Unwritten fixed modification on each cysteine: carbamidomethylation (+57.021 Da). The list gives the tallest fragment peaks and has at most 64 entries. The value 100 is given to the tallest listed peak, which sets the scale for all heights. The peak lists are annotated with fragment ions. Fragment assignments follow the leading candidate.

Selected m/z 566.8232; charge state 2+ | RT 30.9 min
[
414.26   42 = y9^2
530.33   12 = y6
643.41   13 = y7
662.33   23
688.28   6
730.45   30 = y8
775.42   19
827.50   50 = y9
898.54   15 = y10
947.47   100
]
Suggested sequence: AYAPSLGLAAAK
Reliability: probable
Matched intensity: 52%
Cleavages seen: 5 of 11
Neutral mass: 1131.632 Da
Termini: one end was not made by the enzyme
Order not fixed by the main ion series: A1-Y2, G7-K12

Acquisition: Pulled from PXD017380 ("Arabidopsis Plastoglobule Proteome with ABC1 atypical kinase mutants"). In terms of species, the sample is from Arabidopsis thaliana. Conditions of this sample: strain: Col-0; time: 2.5 weeks growth; medium: soil, 16 hour photoperiod. Proteolysis: trypsin. The peptides were measured on Q Exactive.